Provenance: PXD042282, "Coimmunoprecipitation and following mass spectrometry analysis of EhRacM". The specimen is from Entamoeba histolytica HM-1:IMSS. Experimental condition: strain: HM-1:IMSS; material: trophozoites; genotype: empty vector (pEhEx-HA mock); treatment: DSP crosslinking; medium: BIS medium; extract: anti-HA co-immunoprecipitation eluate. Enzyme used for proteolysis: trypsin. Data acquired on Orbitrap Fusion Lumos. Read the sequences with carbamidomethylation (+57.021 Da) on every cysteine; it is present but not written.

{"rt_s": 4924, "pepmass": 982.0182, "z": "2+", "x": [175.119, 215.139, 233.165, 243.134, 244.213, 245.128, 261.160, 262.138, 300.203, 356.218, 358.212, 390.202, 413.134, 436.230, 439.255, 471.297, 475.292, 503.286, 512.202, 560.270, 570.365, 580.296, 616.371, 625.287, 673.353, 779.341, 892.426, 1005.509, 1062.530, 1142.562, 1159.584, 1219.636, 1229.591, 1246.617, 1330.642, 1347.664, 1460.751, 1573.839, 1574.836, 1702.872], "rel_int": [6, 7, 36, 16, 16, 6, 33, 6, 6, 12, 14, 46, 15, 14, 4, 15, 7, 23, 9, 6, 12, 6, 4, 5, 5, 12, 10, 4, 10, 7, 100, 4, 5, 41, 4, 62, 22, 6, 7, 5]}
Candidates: {"FIELLTSPGLINNDFNR": 0.99}
Chemical formula: C89H139N23O27; Matched intensity: 80%; Cleavages seen: 12 of 16; Protein: Ras guanine nucleotide exchange factor, putative (EHI_023270, C4LUN8); Location: 503-519; Stretches of unproven order: F1-I2, N12-D14, F15-N16
Fragment ions:
175.12  y1
436.23  y3
779.34  y6
892.43  y7
1005.51  y8
1062.53  y9
1159.58  y10
580.30  y10^2+
1246.62  y11
1347.66  y12
1460.75  y13
1573.84  y14
1702.87  y15
261.16  b2
390.20  b3
503.29  b4
616.37  b5
1142.56  y10-NH3
1229.59  y11-NH3
1330.64  y12-NH3
233.17  a2
475.29  a4
215.14  LT internal
243.13  IE internal
356.22  IEL internal
1574.84  y14 13C